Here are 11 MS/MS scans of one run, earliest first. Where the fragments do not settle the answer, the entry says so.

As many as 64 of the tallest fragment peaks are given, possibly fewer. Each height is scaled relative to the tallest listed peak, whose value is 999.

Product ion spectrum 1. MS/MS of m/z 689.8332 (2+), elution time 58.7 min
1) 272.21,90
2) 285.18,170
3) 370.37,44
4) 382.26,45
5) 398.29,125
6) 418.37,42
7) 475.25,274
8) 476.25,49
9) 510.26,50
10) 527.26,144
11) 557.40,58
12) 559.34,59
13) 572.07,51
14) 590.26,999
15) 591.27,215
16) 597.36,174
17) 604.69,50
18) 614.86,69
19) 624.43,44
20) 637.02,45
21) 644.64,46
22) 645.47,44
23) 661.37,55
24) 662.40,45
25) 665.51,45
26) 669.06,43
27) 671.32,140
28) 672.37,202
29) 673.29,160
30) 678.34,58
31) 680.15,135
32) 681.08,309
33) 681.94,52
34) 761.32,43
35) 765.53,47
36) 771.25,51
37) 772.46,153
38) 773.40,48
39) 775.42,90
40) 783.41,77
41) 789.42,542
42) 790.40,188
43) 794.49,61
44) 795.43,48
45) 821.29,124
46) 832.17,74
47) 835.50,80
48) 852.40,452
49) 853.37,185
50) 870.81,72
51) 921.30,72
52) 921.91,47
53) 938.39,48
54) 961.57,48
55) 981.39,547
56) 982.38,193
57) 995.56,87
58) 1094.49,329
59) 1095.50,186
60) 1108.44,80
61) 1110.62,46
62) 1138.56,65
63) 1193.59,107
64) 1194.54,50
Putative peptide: GQVIEYVN(deam)GQDR - strong
Matched peaks:
* 272.21 = y2-H2O
* 285.18 = b3
* 370.37 = a4
* 398.29 = b4
* 475.25 = y4
* 476.25 = y4 isotope
* 510.26 = b5-NH3
* 527.26 = b5
* 590.26 = y5
* 591.27 = y5 isotope
* 597.36 = y10++
* 661.37 = y11++
* 671.32 = y6-H2O
* 672.37 = b6-H2O
* 681.08 = precursor-H2O++
* 772.46 = b7-NH3
* 773.40 = b7-NH3 isotope
* 789.42 = b7
* 790.40 = b7 isotope
* 852.40 = y7
* 853.37 = y7 isotope
* 961.57 = b9
* 981.39 = y8
* 982.38 = y8 isotope
* 1094.49 = y9
* 1095.50 = y9 isotope
* 1193.59 = y10
* 1194.54 = y10 isotope

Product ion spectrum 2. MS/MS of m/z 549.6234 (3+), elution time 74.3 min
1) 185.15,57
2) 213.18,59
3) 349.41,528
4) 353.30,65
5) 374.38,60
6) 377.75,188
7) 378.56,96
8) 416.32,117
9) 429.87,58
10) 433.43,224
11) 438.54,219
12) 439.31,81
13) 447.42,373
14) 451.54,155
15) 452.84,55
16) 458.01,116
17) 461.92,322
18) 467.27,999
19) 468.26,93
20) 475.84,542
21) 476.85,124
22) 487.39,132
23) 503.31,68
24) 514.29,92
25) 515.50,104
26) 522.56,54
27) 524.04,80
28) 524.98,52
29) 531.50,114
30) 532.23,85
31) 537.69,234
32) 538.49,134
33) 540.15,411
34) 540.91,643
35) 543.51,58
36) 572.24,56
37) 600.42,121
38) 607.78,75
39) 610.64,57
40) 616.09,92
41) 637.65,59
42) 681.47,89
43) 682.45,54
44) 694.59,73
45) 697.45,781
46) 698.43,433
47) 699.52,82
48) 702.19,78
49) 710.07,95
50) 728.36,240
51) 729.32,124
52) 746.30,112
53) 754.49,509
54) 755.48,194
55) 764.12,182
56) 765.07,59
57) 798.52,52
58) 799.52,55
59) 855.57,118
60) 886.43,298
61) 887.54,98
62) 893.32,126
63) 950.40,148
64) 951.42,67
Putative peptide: C(pam)AKEENFGPIAGVIK - moderate
Matched peaks:
* 349.41 = y7++
* 377.75 = y8++
* 416.32 = y4
* 447.42 = b7++
* 451.54 = y9++
* 475.84 = b8++
* 487.39 = y5
* 503.31 = b4
* 600.42 = y6
* 694.59 = b13++
* 697.45 = y7
* 698.43 = y7 isotope
* 746.30 = b6
* 754.49 = y8
* 755.48 = y8 isotope
* 893.32 = b7
* 950.40 = b8
* 951.42 = b8 isotope

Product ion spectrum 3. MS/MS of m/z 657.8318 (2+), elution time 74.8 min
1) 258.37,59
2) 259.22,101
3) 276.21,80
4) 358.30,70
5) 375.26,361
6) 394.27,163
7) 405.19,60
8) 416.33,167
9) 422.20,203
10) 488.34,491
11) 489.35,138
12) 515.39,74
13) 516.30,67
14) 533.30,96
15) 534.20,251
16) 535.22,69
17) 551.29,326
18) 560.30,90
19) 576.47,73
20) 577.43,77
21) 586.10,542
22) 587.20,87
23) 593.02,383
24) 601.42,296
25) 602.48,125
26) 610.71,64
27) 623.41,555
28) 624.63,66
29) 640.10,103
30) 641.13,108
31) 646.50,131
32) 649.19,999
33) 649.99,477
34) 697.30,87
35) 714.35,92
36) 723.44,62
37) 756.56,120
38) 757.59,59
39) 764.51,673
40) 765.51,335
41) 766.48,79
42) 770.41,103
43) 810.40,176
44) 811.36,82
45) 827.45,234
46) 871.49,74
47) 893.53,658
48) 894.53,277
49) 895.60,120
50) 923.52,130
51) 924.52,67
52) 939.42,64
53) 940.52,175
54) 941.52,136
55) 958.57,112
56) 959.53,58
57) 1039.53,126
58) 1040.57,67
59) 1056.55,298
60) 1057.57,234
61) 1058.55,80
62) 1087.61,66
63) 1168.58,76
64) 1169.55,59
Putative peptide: SGNYEYIIVEK - very strong
Matched peaks:
* 259.22 = b3
* 276.21 = y2
* 358.30 = y3-NH3
* 375.26 = y3
* 394.27 = a4
* 405.19 = b4-NH3
* 422.20 = b4
* 488.34 = y4
* 489.35 = y4 isotope
* 533.30 = b5-H2O
* 534.20 = b5-NH3
* 535.22 = b5-NH3 isotope
* 551.29 = b5
* 586.10 = y9++
* 601.42 = y5
* 602.48 = y5 isotope
* 649.19 = precursor-H2O++
* 697.30 = b6-NH3
* 714.35 = b6
* 764.51 = y6
* 765.51 = y6 isotope
* 810.40 = b7-NH3
* 811.36 = b7-NH3 isotope
* 827.45 = b7
* 893.53 = y7
* 894.53 = y7 isotope
* 923.52 = b8-NH3
* 924.52 = b8-NH3 isotope
* 940.52 = b8
* 1039.53 = b9
* 1040.57 = b9 isotope
* 1056.55 = y8
* 1057.57 = y8 isotope
* 1168.58 = b10
* 1169.55 = b10 isotope

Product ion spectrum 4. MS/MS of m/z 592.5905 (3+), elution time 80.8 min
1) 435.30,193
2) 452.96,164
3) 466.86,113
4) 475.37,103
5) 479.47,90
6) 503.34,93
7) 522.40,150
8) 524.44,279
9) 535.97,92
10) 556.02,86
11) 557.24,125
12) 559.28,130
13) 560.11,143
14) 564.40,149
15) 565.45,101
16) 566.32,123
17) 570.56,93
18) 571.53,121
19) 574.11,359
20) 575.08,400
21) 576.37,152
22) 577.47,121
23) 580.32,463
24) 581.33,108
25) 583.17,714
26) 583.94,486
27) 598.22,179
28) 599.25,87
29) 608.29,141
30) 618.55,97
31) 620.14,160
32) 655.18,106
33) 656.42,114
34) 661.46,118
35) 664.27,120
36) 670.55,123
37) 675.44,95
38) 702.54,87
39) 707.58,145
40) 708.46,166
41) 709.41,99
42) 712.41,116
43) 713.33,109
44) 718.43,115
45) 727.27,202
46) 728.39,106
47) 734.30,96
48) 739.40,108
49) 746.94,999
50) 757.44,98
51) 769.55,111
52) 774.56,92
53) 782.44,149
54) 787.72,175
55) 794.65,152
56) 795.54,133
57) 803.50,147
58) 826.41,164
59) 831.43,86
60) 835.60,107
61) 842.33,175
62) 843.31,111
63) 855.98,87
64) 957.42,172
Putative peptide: AFHNLEGYDEYMER picked at isotope +2 - very strong
Matched peaks:
* 466.86 = b8++
* 503.34 = y7++
* 524.44 = b9++
* 583.17 = b5
* 598.22 = y4
* 599.25 = y4 isotope
* 727.27 = y5
* 728.39 = y5 isotope
* 842.33 = y6
* 843.31 = y6 isotope

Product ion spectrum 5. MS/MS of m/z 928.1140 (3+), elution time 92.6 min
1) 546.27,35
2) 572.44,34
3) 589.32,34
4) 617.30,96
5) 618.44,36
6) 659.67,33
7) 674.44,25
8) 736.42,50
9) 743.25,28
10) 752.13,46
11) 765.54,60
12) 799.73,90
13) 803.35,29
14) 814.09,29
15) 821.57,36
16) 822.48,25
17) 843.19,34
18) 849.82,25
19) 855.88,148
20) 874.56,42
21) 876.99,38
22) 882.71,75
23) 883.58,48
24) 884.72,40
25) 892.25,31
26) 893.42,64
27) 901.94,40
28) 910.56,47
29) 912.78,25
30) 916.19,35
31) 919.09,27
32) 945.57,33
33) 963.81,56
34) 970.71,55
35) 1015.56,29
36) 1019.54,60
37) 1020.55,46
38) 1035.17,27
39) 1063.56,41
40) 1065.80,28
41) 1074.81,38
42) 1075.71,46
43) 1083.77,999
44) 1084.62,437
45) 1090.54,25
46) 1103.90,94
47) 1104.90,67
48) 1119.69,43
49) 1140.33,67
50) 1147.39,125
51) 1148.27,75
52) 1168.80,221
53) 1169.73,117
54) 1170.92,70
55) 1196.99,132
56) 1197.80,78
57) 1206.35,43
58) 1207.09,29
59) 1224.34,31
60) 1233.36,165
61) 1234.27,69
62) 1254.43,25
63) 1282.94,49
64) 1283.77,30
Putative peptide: AFVEGLPEGLQHEC(cam)GE(me)GGQNLSVGQR - very weak / AFVEGLPEGLQHE(me)C(cam)GEGGQNLSVGQR - very weak / AFVEGLPEGIQHE(me)C(cam)GEGGQNLSVGQR - very weak / AFVEGLPE(me)GLQHEC(cam)GEGGQNLSVGQR - very weak
Matched peaks (best match):
* 546.27 = y5
* 617.30 = b6
* 618.44 = b6 isotope
* 855.88 = y24+++
* 1015.56 = y10
* 1083.77 = y20++
* 1168.80 = y22++
* 1233.36 = y23++

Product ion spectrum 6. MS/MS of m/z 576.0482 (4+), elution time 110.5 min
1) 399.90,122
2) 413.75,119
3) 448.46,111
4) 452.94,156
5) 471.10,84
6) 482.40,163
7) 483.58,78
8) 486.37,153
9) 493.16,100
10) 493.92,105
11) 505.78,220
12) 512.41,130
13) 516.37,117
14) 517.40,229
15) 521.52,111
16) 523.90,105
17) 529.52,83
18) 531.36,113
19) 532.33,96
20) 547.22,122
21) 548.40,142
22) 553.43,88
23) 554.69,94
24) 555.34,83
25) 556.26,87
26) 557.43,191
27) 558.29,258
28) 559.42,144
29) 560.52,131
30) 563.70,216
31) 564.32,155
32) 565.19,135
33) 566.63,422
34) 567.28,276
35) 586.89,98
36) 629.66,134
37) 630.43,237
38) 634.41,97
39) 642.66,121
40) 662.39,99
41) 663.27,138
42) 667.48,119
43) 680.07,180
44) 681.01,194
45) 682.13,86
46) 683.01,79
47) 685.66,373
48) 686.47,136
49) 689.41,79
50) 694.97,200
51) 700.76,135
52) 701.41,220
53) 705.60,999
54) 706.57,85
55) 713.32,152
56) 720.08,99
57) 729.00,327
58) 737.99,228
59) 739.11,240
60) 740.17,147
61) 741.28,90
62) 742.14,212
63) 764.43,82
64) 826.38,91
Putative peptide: YGHELLINTLLENGSDPMKR picked at isotope +1 - moderate
Matched peaks:
* 531.36 = y4
* 630.43 = y11++
* 634.41 = b11++
* 681.01 = y12++
* 713.32 = b6
* 729.00 = y13-H2O++
* 737.99 = y13++
* 826.38 = b7

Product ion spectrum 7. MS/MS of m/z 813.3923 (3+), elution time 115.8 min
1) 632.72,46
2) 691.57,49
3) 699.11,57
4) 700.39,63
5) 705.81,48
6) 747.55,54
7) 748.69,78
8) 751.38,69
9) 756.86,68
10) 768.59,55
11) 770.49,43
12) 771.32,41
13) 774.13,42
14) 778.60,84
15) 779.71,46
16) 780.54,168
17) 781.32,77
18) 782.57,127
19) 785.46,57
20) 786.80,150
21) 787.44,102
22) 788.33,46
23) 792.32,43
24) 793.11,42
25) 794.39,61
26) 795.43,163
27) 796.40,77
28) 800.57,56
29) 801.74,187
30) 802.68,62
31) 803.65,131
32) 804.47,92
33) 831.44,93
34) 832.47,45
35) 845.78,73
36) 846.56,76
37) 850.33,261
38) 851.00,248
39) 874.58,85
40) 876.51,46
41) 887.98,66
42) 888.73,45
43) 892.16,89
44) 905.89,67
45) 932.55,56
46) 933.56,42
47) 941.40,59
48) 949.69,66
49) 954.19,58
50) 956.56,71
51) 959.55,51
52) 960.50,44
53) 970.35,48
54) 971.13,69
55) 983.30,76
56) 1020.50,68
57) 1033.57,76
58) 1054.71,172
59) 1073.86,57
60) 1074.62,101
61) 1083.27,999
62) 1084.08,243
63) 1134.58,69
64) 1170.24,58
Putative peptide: VC(pam)GPLDEDEKFTTEDVDLLTK - strong
Matched peaks:
* 780.54 = y20+++
* 803.65 = y7
* 892.16 = y15++
* 932.55 = y8
* 933.56 = y8 isotope
* 1033.57 = y9
* 1054.71 = y18++
* 1083.27 = y19++
* 1134.58 = y10

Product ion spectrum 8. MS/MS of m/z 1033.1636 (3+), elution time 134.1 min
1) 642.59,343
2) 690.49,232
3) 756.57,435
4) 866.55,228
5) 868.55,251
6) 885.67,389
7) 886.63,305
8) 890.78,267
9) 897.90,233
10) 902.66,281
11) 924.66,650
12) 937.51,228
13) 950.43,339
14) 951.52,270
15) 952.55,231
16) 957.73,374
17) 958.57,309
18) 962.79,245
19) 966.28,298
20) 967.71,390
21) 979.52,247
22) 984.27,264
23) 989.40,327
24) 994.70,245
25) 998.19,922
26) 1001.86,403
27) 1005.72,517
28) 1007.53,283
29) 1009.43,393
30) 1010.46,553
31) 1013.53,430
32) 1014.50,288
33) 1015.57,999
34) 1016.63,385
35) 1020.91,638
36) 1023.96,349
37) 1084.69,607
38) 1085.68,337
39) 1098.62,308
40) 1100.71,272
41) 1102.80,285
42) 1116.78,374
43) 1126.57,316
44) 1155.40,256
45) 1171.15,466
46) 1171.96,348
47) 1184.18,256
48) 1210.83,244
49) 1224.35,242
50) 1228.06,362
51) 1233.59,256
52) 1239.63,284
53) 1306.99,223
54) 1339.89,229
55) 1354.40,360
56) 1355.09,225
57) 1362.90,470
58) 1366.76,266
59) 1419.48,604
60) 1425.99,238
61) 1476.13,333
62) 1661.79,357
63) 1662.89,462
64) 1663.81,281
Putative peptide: SFMGPVM(ox)VGSSQGGMSIEDVAQENPTAILK picked at isotope +1 - moderate / SFM(ox)GPVMVGSSQGGMSIEDVAQENPTAILK picked at isotope +1 - very weak
Matched peaks (best match):
* 642.59 = y6
* 756.57 = y7
* 868.55 = y8-NH3
* 885.67 = y8
* 957.73 = b19++
* 998.19 = b20-H2O++
* 1009.43 = b10
* 1013.53 = y9
* 1014.50 = y9 isotope
* 1084.69 = y10
* 1085.68 = y10 isotope
* 1116.78 = y22++
* 1171.15 = b23++
* 1228.06 = b24++
* 1239.63 = y24++
* 1362.90 = b27++
* 1419.48 = b28++
* 1476.13 = b29++

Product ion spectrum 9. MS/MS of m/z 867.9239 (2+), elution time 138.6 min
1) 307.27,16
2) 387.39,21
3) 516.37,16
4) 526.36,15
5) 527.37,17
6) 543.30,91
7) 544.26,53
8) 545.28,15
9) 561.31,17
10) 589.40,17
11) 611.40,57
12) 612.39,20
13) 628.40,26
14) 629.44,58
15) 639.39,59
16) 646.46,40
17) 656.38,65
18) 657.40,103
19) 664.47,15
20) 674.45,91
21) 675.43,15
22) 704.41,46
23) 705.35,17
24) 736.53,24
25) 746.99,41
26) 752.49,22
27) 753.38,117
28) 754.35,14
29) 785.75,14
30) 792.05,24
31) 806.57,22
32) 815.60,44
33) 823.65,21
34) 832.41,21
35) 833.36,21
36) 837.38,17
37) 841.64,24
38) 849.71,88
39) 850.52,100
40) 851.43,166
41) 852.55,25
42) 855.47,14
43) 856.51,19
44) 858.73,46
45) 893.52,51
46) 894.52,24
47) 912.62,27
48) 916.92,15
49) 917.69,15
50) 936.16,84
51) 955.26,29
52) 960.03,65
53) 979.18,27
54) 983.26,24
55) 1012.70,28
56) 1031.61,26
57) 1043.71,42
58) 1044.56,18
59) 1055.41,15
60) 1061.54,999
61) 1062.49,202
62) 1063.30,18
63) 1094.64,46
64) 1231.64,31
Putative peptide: ELFNGIPIFDQN(deam)GNR - moderate / ELFNGIPIFDQNGN(deam)R - very weak / ELFNGIPIFDQ(deam)NGNR - very weak
Matched peaks (best match):
* 543.30 = b5-H2O
* 646.46 = a6
* 656.38 = b6-H2O
* 657.40 = b6-NH3
* 674.45 = b6
* 675.43 = b6 isotope
* 704.41 = y6
* 705.35 = y6 isotope
* 746.99 = y13++
* 753.38 = b7-H2O
* 851.43 = y7
* 852.55 = y7 isotope
* 1031.61 = b9
* 1061.54 = y9
* 1062.49 = y9 isotope
* 1231.64 = y11

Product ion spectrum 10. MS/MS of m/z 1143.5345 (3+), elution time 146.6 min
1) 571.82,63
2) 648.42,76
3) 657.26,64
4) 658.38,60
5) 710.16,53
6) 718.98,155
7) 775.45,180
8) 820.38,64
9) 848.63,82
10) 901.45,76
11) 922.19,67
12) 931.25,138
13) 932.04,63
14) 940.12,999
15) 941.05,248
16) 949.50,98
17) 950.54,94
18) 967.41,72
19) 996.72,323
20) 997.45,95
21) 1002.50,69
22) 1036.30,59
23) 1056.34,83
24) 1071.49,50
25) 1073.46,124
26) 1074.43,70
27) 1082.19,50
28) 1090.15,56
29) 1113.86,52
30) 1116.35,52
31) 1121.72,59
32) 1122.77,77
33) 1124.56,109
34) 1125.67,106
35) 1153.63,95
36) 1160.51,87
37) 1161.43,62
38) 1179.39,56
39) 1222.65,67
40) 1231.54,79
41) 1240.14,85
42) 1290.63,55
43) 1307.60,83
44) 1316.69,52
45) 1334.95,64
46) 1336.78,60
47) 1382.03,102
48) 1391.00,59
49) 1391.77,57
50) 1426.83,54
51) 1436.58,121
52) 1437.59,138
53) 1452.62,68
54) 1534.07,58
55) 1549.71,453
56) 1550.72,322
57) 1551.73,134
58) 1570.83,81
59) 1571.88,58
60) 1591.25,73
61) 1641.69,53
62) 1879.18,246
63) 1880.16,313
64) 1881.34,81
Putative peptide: RGEEGQEDTASFEIPEDNSNSWTSLSSLLTK picked at isotope +1 - strong
Matched peaks:
* 648.42 = y6
* 657.26 = b6
* 718.98 = b13++
* 775.45 = b14++
* 848.63 = y8
* 901.45 = b8
* 940.12 = y17++
* 949.50 = y9
* 996.72 = y18++
* 1002.50 = b9
* 1073.46 = b10
* 1074.43 = b10 isotope
* 1160.51 = b11
* 1161.43 = b11 isotope
* 1222.65 = y11
* 1240.14 = b22++
* 1307.60 = b12
* 1336.78 = y12
* 1382.03 = b25-H2O++ or b25-NH3++
* 1436.58 = b13
* 1549.71 = b14
* 1550.72 = b14 isotope

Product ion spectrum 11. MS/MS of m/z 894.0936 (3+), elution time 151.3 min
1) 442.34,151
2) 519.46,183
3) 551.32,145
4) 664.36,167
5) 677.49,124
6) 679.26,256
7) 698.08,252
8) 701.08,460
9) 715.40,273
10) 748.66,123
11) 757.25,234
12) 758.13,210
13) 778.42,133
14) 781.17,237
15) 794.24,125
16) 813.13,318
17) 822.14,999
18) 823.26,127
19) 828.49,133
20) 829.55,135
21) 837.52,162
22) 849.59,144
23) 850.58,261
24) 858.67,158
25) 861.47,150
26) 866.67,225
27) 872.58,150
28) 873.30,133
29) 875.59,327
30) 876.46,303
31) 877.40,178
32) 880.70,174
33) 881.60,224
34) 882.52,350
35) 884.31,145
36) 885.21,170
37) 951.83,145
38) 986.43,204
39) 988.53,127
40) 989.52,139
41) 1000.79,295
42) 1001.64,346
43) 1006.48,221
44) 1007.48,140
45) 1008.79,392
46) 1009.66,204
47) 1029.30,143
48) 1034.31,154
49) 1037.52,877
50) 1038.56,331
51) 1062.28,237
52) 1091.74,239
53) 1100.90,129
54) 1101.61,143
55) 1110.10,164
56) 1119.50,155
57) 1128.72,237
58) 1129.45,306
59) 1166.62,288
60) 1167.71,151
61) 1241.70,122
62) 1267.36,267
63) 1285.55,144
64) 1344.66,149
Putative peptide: SFGGISDQEIYSYILNNVQEQM(ox)K picked at isotope +1 - strong
Matched peaks:
* 551.32 = y4
* 664.36 = b7
* 679.26 = y5
* 778.42 = y6
* 781.17 = b14++
* 837.52 = b15++
* 951.83 = b17++
* 988.53 = y8-H2O
* 1006.48 = y8
* 1007.48 = y8 isotope
* 1008.79 = y16++
* 1034.31 = b10
* 1119.50 = y9
* 1129.45 = b20++
* 1267.36 = b22++

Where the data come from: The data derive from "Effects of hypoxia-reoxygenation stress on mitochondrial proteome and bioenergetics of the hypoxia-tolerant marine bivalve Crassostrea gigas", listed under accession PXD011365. The sample originates from Magallana gigas. Conditions of this sample: material: gill mitochondria; extract: phosphoprotein-enriched mitochondrial proteins. Protease: trypsin. Fragmentation used: CID. Fragment m/z values are accurate only to about 0.5.